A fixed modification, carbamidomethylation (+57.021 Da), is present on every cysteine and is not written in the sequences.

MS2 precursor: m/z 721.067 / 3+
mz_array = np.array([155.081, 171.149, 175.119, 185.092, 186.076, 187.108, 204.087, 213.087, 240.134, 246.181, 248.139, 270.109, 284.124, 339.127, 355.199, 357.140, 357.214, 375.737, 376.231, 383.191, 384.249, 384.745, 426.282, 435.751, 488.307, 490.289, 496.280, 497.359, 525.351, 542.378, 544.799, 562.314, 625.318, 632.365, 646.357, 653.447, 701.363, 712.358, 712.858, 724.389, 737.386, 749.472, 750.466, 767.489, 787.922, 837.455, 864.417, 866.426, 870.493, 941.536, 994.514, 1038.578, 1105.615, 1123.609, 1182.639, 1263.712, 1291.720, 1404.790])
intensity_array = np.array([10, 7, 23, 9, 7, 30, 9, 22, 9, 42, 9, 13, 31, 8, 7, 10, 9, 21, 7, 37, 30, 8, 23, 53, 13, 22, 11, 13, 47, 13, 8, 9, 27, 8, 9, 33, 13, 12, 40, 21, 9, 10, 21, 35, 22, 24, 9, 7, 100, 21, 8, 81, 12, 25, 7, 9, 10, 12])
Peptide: GRVIVKNPDGSPAPGEVIEVK [0.90]
Elemental formula: C95H161N27O30 | Monoisotopic mass: 2160.1903 Da | Matched intensity: 76% | Bond coverage: 11 of 20 | Species: Dreissena polymorpha | Order not fixed by the main ion series: G1-I4, P8-D9, G10-S11, P14-E16, I18-E19, V20-K21
Fragment matches: 870.493 -> y8+; 1038.578 -> y10+; 435.751 -> y8++; 525.351 -> b5+; 246.181 -> y2+; 383.191 -> int PGEV; 767.489 -> b7+; 653.447 -> b6+; 284.124 -> int PGE; 384.249 -> b7++; 625.318 -> int PGEVIE; 1123.609 -> b11+; 837.455 -> b17++; 426.282 -> b4+; 490.289 -> b9++; 787.922 -> b16++; 213.087 -> int PD; 750.466 -> b7-NH3+; 375.737 -> b7-NH3++; 941.536 -> y9+; 270.109 -> int PDG; 488.307 -> y4+; 497.359 -> a5+; 1105.615 -> b11-H2O+; 496.280 -> int PGEVI; 749.472 -> b7-H2O+; 357.140 -> int PDGS; 1291.720 -> b13+; 155.081 -> int PG; 357.214 -> y3-H2O+; 562.314 -> b11++; 185.092 -> int SP; 1263.712 -> a13+; 646.357 -> b13++; 1182.639 -> y12+

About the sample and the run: Organism of origin: Dreissena polymorpha. The protease used was trypsin. The experiment used Q Exactive HF as its mass spectrometer.